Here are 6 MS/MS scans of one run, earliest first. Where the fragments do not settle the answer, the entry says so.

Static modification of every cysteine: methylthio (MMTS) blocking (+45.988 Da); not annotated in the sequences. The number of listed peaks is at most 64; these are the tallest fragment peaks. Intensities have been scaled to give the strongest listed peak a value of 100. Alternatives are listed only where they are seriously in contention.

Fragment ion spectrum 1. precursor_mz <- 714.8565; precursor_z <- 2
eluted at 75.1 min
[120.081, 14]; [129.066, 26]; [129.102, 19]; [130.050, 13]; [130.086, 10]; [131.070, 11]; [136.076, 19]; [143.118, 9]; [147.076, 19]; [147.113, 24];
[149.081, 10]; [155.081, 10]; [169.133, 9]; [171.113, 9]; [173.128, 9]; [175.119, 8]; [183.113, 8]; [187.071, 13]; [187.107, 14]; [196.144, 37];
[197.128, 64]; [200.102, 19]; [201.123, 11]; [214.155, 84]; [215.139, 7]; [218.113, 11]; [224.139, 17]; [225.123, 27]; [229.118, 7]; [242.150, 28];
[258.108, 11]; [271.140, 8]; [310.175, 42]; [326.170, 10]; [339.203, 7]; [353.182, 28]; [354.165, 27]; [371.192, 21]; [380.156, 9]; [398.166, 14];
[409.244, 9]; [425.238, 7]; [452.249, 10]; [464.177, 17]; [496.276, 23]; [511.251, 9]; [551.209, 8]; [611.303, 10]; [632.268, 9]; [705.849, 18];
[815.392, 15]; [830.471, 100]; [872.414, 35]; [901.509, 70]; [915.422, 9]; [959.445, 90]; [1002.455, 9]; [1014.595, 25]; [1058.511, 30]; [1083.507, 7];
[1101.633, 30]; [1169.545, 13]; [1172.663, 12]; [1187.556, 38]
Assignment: QIEVSGGFDSVYK
P(correct): 0.90
Peak labels: 120.081 = imm(F), 129.102 = y1-H2O+, 130.086 = y1-NH3+, 136.076 = imm(Y), 147.113 = y1+, 187.107 = int VS, 201.123 = int EV-CO, 214.155 = a2+, 224.139 = b2-H2O+, 225.123 = b2-NH3+, 229.118 = int EV, 242.150 = b2+, 310.175 = y2+, 353.182 = b3-H2O+, 354.165 = b3-NH3+, 371.192 = b3+, 409.244 = y3+, 452.249 = b4-H2O+, 496.276 = y4+, 611.303 = y5+, 705.849 = precursor-H2O++, 815.392 = y7+, 872.414 = y8+, 915.422 = b9-H2O+, 959.445 = y9+, 1002.455 = b10-H2O+, 1058.511 = y10+, 1169.545 = y11-H2O+, 1187.556 = y11+

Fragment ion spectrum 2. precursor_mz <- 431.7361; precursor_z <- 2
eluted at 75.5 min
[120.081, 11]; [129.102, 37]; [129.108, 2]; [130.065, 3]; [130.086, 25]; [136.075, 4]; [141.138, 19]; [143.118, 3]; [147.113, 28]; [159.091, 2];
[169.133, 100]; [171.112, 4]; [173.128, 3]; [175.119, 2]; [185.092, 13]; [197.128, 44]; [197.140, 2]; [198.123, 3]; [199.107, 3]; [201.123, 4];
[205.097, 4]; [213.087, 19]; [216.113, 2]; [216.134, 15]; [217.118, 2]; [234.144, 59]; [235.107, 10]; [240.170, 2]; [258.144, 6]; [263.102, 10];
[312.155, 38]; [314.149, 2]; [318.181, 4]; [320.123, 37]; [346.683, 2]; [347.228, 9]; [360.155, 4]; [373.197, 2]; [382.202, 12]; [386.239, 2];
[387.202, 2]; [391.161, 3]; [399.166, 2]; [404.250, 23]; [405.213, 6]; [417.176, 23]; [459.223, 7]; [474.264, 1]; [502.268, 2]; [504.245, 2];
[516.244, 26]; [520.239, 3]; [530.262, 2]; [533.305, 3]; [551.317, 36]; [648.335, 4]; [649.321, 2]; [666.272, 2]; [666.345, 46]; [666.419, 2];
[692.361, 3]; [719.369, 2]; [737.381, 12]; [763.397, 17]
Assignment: no peptide assigned

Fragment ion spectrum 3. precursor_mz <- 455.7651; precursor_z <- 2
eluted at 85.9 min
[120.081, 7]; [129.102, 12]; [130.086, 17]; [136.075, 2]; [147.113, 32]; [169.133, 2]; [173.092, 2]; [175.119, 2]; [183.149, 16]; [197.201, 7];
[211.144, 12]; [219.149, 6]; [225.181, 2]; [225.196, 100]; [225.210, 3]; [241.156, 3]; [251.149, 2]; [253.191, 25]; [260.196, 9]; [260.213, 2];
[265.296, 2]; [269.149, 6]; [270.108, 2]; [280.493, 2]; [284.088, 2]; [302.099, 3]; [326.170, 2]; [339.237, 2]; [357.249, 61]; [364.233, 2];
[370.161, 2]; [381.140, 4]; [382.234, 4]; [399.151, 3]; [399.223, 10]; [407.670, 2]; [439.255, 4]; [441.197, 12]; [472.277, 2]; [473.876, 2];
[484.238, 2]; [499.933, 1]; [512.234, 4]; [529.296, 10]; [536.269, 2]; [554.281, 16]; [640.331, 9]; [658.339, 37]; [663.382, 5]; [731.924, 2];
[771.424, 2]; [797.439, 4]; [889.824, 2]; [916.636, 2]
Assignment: [+26.0157]-LLEGDPLK
P(correct): 0.70
Peak labels: 129.102 = y1-H2O+, 130.086 = y1-NH3+, 147.113 = y1+, 183.149 = int PL-CO, 211.144 = int PL, 225.196 = a2+, 253.191 = b2+, 260.196 = y2+, 270.108 = int GDP, 284.088 = int EGD-H2O, 302.099 = int EGD, 326.170 = int DPL, 339.237 = y3-H2O+, 357.249 = y3+, 382.234 = b3+, 399.151 = int EGDP, 439.255 = b4+, 472.277 = y4+, 529.296 = y5+, 536.269 = b5-H2O+, 554.281 = b5+, 640.331 = y6-H2O+, 658.339 = y6+, 771.424 = y7+

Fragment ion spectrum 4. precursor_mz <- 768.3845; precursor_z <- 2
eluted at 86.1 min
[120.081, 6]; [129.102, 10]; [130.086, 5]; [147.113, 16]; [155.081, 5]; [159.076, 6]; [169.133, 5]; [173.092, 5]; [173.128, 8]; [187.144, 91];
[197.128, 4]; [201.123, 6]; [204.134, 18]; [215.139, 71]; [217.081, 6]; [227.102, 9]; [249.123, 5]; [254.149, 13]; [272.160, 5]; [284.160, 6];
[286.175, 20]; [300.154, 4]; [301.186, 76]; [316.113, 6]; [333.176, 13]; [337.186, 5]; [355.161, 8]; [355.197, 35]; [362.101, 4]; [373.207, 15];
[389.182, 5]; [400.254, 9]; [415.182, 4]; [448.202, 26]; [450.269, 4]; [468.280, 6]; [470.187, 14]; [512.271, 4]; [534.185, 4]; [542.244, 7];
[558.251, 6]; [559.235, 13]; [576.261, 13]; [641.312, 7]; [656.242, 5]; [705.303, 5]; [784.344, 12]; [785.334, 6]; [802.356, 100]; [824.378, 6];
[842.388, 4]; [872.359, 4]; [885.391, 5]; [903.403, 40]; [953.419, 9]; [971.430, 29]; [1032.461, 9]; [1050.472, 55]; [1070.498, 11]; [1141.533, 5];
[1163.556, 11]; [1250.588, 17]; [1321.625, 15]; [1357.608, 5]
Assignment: TLASIFTPEQN[+0.9840]GEK
P(correct): 0.99
Peak labels: 120.081 = imm(F), 129.102 = y1-H2O+, 130.086 = y1-NH3+, 147.113 = y1+, 159.076 = int AS, 173.128 = int SI-CO, 187.144 = a2+, 197.128 = b2-H2O+, 201.123 = int SI, 215.139 = b2+, 227.102 = int PE, 249.123 = int FT, 254.149 = int LAS-H2O, 272.160 = int LAS, 286.175 = b3+, 333.176 = y3+, 355.161 = int PEQ, 355.197 = b4-H2O+, 373.207 = b4+, 448.202 = y4+, 468.280 = b5-H2O+, 470.187 = int PEQN[+0.9840], 558.251 = y5-H2O+, 559.235 = y5-NH3+, 576.261 = y5+, 705.303 = y6+, 784.344 = y7-H2O+, 785.334 = y7-NH3+, 802.356 = y7+, 885.391 = y8-H2O+, 903.403 = y8+, 1032.461 = y9-H2O+, 1050.472 = y9+, 1163.556 = y10+, 1250.588 = y11+, 1321.625 = y12+

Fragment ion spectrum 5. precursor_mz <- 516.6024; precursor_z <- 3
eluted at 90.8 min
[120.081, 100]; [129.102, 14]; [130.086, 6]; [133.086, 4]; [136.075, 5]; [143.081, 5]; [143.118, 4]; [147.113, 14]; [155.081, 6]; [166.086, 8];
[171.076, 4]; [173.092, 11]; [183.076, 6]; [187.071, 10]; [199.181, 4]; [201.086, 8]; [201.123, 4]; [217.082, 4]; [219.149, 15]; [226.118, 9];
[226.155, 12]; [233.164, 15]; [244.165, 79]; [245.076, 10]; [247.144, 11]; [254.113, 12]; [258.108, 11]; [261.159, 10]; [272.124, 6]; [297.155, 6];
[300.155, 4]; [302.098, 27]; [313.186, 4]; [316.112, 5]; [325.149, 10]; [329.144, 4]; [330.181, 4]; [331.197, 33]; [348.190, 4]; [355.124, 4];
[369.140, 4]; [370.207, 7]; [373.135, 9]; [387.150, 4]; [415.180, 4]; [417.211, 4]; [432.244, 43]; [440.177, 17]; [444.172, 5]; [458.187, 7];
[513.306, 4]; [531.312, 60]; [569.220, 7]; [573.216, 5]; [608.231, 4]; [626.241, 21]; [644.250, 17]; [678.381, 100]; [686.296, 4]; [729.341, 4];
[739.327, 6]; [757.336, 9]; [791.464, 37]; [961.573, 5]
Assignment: EAAADEGLLFVTSPK
P(correct): 0.99
Peak labels: 120.081 = imm(F), 129.102 = y1-H2O+, 130.086 = y1-NH3+, 143.081 = int AA, 147.113 = y1+, 173.092 = a2+, 183.076 = b2-H2O+, 187.071 = int AD, 201.086 = b2+, 201.123 = int VT, 217.082 = int DE-CO, 219.149 = int FV-CO, 226.155 = y2-H2O+, 233.164 = int LF-CO, 244.165 = y2+, 245.076 = int DE, 247.144 = int FV, 254.113 = b3-H2O+, 258.108 = int AAD, 261.159 = int LF, 272.124 = b3+, 300.155 = int EGL, 302.098 = int DEG, 313.186 = y3-H2O+, 316.112 = int ADE, 325.149 = b4-H2O+, 329.144 = int AAAD, 330.181 = int FVT-H2O, 331.197 = y3+, 348.190 = int FVT, 373.135 = int ADEG, 387.150 = int AADE, 415.180 = int DEGL, 432.244 = y4+, 440.177 = b5-H2O+, 458.187 = b5+, 513.306 = y5-H2O+, 531.312 = y5+, 569.220 = b6-H2O+, 626.241 = b7-H2O+, 644.250 = b7+, 678.381 = y6+, 729.341 = a8+, 739.327 = b8-H2O+, 757.336 = b8+, 791.464 = y7+, 961.573 = y9+

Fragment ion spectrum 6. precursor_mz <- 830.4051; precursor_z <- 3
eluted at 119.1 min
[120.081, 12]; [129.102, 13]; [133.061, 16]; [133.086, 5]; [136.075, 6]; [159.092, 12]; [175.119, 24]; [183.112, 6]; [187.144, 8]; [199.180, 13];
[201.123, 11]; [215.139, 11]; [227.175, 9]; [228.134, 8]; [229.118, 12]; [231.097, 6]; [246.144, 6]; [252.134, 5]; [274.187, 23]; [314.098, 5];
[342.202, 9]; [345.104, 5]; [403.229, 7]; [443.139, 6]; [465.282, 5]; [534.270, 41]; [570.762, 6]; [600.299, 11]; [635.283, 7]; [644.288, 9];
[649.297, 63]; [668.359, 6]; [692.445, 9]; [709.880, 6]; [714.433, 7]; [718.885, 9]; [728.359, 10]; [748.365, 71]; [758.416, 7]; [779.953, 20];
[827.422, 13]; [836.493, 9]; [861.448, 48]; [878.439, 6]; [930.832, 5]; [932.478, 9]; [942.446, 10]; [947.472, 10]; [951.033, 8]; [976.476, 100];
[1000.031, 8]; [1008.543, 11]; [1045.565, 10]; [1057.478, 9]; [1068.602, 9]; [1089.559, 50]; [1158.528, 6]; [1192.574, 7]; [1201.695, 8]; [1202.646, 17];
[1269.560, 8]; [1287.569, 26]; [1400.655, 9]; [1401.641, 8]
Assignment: LNKEDQVDDTELLDLVDMEVR
P(correct): 0.99
Peak labels: 175.119 = y1+, 199.180 = int LL-CO, 201.123 = int LD-CO, 227.175 = int LL, 228.134 = b2+, 229.118 = int LD, 231.097 = int TE, 274.187 = y2+, 342.202 = int LLD, 403.229 = y3+, 534.270 = y4+, 570.762 = b10-H2O++, 600.299 = b5+, 635.283 = b11-H2O++, 644.288 = b11++, 649.297 = y5+, 728.359 = b6+, 748.365 = y6+, 827.422 = b7+, 861.448 = y7+, 942.446 = b8+, 976.476 = y8+, 1057.478 = b9+, 1089.559 = y9+, 1158.528 = b10+, 1202.646 = y10+, 1269.560 = b11-H2O+, 1287.569 = b11+, 1400.655 = b12+

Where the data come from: Sample from Marchantia polymorpha. Peptides were generated by digestion with trypsin. Note that the data were acquired on Orbitrap Exploris 480 with HCD fragmentation.